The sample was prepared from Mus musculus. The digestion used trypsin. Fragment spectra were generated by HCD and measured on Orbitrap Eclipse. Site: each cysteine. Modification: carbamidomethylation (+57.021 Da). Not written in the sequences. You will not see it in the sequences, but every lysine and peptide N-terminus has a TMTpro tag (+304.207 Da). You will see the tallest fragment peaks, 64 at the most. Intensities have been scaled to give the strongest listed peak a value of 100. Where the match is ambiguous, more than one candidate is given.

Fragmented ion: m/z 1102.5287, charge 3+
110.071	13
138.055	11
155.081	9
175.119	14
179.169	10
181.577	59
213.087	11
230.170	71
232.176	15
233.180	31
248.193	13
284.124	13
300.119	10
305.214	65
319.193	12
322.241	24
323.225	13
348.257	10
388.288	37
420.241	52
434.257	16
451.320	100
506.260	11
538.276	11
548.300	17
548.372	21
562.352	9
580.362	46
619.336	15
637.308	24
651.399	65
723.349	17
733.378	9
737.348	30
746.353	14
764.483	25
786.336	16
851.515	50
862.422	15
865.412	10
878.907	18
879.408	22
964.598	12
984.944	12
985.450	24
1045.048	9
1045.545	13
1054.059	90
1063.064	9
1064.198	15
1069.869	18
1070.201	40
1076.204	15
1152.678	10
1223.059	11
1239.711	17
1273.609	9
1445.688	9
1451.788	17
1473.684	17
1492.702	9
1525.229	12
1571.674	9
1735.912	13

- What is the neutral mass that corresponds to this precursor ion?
  Taking the proton mass 1.00728 off the m/z and then multiplying by 3 gives 3304.564 Da.

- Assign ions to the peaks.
    451.320 y1
  580.362 y2
  651.399 y3
  764.483 y4
  851.515 y5
  964.598 y6
  1152.678 y8
  1239.711 y9
  1451.788 y11
  420.241 b1
  548.300 b2
  619.336 b3
  733.378 b4
  862.422 b5
  538.276 b7++
  1571.674 b11
  786.336 b11++
  562.352 y2-H2O
  1273.609 b9-H3PO4
  637.308 b9-H3PO4++
  1473.684 b11-H3PO4
  737.348 b11-H3PO4++
  878.907 b14-H3PO4++
  984.944 b16-H3PO4++
  1069.869 parent-H3PO4+++
  155.081 internal-PG
  213.087 internal-PD
  284.124 internal-EPG
  300.119 internal-PDS
  305.214 cleaved tag
  879.408 b14-H3PO4++ isotope
  985.450 b16-H3PO4++ isotope
  1070.201 parent-H3PO4+++ isotope

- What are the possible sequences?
  DQANEGRES[Phospho]AEPGEPDSSTLSLAEK
How sure: secure
Close rivals: n/a